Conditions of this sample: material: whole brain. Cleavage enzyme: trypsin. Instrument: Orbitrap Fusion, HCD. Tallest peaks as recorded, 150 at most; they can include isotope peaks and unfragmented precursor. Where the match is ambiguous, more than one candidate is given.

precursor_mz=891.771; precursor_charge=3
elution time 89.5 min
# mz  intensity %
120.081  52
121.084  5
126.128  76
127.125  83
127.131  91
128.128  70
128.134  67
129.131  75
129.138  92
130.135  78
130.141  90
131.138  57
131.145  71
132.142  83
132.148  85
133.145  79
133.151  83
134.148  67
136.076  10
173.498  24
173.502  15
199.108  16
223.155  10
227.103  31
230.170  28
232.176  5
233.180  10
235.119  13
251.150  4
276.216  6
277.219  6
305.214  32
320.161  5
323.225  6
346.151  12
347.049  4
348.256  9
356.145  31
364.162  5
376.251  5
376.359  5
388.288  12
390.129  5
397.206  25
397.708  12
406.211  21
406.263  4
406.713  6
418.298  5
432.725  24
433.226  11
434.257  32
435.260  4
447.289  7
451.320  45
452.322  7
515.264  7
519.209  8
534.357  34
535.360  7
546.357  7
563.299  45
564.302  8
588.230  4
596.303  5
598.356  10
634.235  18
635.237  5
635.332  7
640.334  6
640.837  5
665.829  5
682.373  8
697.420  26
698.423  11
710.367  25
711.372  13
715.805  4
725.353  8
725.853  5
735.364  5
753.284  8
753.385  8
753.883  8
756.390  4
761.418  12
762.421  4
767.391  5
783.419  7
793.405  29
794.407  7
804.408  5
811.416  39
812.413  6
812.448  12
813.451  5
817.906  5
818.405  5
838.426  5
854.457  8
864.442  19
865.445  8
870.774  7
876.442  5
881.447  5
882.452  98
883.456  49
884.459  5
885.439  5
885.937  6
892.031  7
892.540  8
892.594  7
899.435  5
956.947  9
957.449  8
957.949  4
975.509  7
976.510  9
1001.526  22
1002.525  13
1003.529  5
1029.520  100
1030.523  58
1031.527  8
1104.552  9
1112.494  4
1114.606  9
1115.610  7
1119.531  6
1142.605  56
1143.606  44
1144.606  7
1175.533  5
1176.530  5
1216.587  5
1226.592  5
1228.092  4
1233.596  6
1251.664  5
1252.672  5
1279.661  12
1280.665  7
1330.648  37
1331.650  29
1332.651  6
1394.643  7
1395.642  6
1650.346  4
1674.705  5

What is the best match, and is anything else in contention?
* (+304.21)-EEFTAFLHPEEYDYM(+15.99)K(+304.21)	99%

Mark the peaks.
1029.520 b6, 882.452 b5, 129.138 tag reporter, 127.131 tag reporter, 130.141 tag reporter, 132.148 tag reporter, 133.151 tag reporter, 132.142 tag reporter, 127.125 tag reporter, 133.145 tag reporter, 130.135 tag reporter, 126.128 tag reporter, 129.131 tag reporter, 131.145 tag reporter, 128.128 tag reporter, 128.134 tag reporter, 134.148 tag reporter, 1030.523 b6+i, 131.138 tag reporter, 1142.605 b7, 120.081 imm F, 883.456 b5+i, 563.299 b2, 451.320 y1, 1143.606 b7+i, 811.416 b4, 1330.648 y8-64, 534.357 y2-64, 305.214 whole tag, 434.257 b1, 227.103 internal PE, 356.145 internal PEE, 793.405 b4-18, 1331.650 y8-64+i, 697.420 y3-64, 710.367 b3, 1001.526 a6, 864.442 b5-18, 634.235 internal PEEYD, 199.108 internal PE-28, 235.119 internal HP, 1002.525 a6+i, 711.372 b3+i, 761.418 y3, 1279.661 b8, 812.448 y4-64, 346.151 internal HPE-18, 698.423 y3-64+i, 598.356 y2, 136.076 imm Y, 223.155 internal LH-28, 1104.552 y6-64, 1114.606 a7, 976.510 y5-64+i, 956.947 b13(2+), 753.883 b10(2+)+i, 682.373 a3, 854.457 a5, 865.445 b5-18+i, 1031.527 b6+2i, 957.449 b13(2+)+i, 519.209 internal PEEY, 753.385 b10(2+), 564.302 b2+i, 1144.606 b7+2i, 975.509 y5-64, 1280.665 b8+i, 452.322 y1+i, 1394.643 y8, 794.407 b4-18+i, 1115.610 a7+i, 783.419 a4, 535.360 y2-64+i, 1395.642 y8+i, 1233.596 y7-64, 812.413 b4+i, 640.334 b8(2+), 1332.651 y8-64+2i, 635.237 internal PEEYD+i, 320.161 internal FTA, 818.405 b11(2+)+i, 817.906 b11(2+), 364.162 internal HPE, 1003.529 a6+2i, 813.451 y4-64+i, 121.084 imm F+i, 1251.664 a8, 1252.672 a8+i, 876.442 y4, 884.459 b5+2i, 899.435 b12(2+), 640.837 b8(2+)+i, 957.949 b13(2+)+2i, 435.260 b1+i, 251.150 internal LH, 762.421 y3+i, 406.263 a1

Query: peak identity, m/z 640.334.
Peak m/z 640.334 -> b8(2+): the first 8 residues (EEFTAFLH), charge 2+.

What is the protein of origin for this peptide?
Calumenin (Calu, O35783), residues 174 to 189.

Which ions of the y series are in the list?
y1, y2, y3, y4 and y8.